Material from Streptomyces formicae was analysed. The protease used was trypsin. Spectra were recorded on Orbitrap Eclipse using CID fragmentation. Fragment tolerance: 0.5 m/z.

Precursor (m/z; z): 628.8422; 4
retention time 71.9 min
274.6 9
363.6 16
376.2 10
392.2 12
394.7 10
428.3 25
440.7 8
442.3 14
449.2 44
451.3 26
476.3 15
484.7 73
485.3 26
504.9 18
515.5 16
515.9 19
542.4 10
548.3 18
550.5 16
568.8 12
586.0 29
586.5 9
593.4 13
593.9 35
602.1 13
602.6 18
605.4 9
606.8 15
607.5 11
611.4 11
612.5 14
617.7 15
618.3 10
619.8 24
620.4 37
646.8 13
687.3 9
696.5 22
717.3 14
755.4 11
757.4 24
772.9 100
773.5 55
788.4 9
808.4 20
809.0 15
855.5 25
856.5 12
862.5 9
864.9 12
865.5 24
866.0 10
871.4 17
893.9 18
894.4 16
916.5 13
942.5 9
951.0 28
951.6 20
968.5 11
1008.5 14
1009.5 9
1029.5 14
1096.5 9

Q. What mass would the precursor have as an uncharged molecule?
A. 2511.340 Da, from (m/z − 1.00728) × 4.

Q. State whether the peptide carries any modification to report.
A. Yes; a TMTpro tag on the N-terminus.

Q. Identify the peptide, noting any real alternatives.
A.
- [TMTpro]-HGLNGNAPAVGVIHNPWEGLR - 0.99

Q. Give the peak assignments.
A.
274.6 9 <?>
363.6 16 <?>
376.2 10 <?>
392.2 12 <b5²⁺>
394.7 10 <?>
428.3 25 <?>
440.7 8 <?>
442.3 14 <b1>
449.2 44 <b6²⁺>
451.3 26 <?>
476.3 15 <?>
484.7 73 <b7²⁺>
485.3 26 <?>
504.9 18 <y8²⁺>
515.5 16 <?>
515.9 19 <?>
542.4 10 <?>
548.3 18 <?>
550.5 16 <?>
568.8 12 <b9²⁺>
586.0 29 <?>
586.5 9 <?>
593.4 13 <?>
593.9 35 <?>
602.1 13 <?>
602.6 18 <?>
605.4 9 <?>
606.8 15 <?>
607.5 11 <?>
611.4 11 <?>
612.5 14 <b3>
617.7 15 <?>
618.3 10 <?>
619.8 24 <?>
620.4 37 <?>
646.8 13 <b11²⁺>
687.3 9 <?>
696.5 22 <b12²⁺>
717.3 14 <?>
755.4 11 <?>
757.4 24 <y6>
772.9 100 <y14²⁺>
773.5 55 <?>
788.4 9 <?>
808.4 20 <y15²⁺>
809.0 15 <?>
855.5 25 <?>
856.5 12 <?>
862.5 9 <?>
864.9 12 <?>
865.5 24 <y16²⁺>
866.0 10 <?>
871.4 17 <y7>
893.9 18 <y17²⁺>
894.4 16 <?>
916.5 13 <?>
942.5 9 <?>
951.0 28 <y18²⁺>
951.6 20 <?>
968.5 11 <b7>
1008.5 14 <y8>
1009.5 9 <y8 M+1>
1029.5 14 <?>
1096.5 9 <?>

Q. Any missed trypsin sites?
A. Missed cleavages: none.